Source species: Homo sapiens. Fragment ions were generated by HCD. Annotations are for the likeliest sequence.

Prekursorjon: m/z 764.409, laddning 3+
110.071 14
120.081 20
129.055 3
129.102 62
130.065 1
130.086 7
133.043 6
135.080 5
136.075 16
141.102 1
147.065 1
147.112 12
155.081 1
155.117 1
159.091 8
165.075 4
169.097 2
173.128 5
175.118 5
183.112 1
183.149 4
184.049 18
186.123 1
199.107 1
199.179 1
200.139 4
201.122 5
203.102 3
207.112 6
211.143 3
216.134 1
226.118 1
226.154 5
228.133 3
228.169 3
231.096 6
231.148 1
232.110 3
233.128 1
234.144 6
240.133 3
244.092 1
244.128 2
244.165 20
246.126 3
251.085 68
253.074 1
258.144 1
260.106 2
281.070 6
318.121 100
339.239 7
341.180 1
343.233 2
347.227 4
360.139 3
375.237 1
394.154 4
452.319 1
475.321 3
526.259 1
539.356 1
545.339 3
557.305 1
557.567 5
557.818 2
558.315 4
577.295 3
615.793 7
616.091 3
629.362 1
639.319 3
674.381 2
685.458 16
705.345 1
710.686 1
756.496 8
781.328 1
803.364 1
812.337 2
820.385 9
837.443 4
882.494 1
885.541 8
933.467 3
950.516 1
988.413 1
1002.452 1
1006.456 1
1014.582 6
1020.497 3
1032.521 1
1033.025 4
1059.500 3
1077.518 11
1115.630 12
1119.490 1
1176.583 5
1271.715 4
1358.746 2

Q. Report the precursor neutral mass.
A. 2290.205 Da, obtained as 3 × (m/z − 1.00728).

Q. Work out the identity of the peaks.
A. imm(F) (120.081), y(1)-H2O (129.102), y(1)-NH3 (130.086), y(1) (147.112), b(2)-NH3 (211.143), y(2)-H2O (216.134), int. SGV-H2O (226.118), b(2) (228.169), y(2) (234.144), int. LSG-H2O (240.133), int. N[Deamidated]GA (244.092), int. SGV (244.128), int. LSG (258.144), int. PLK (339.239), y(6)++ (343.233), y(3) (347.227), int. TEE (360.139), b(3) (375.237), int. PLKL (452.319), y(4) (475.321), int. PLKLS (539.356), y(10)++ (558.315), b(5) (577.295), b(13)++ (639.319), y(6) (685.458), y(7) (756.496), b(8) (820.385), y(8) (885.541), b(9) (933.467), y(9) (1014.582), b(10) (1020.497), y(20)++ (1032.521), b(11)-H2O (1059.500), b(11) (1077.518), y(10) (1115.630), b(12) (1176.583), y(12) (1271.715), y(13) (1358.746)

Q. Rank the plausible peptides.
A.
1) KVFSN[Deamidated]GADLSGVTEEAPLKLSK (very strong, 99%)